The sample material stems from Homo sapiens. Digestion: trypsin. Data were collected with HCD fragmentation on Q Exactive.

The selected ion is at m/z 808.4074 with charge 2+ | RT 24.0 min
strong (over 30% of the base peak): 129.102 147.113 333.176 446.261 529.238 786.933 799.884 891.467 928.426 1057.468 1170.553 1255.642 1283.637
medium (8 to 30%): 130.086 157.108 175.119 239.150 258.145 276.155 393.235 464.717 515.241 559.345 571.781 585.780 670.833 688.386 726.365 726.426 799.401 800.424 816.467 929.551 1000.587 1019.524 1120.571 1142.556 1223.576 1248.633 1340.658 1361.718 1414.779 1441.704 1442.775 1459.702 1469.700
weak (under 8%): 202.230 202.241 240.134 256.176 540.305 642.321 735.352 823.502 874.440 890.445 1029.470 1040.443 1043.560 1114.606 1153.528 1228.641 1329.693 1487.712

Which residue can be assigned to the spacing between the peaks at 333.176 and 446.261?
Gap 113.085: leucine or isoleucine (L/I), residue mass 113.084.

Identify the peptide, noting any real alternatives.
RHVFGESDELIGQ[Deamidated]K (near certain)

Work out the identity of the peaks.
mz,ion
129.102,y1-H2O
130.086,y1-NH3
147.113,y1
258.145,y2-H2O
276.155,y2
333.176,y3
393.235,b3
446.261,y4
464.717,b8++
529.238,b9++
540.305,b4
559.345,y5
585.780,b10++
642.321,b11++
670.833,b12++
688.386,y6
726.365,b6
735.352,b13++
799.401,prec-H2O++
890.445,y8
928.426,b8
1029.470,a9
1040.443,b9-NH3
1057.468,b9
1142.556,a10
1153.528,b10-NH3
1170.553,b10
1223.576,y11
1255.642,a11
1283.637,b11
1340.658,b12
1441.704,y13-H2O
1459.702,y13
1469.700,b13

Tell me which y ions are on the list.
y1, y2, y3, y4, y5, y6, y8, y11 and y13.

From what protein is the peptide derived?
Triosephosphate isomerase (TPI1, P60174), residues 100 to 113.

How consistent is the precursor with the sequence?
Computed m/z 808.4074, giving 0.0 ppm error.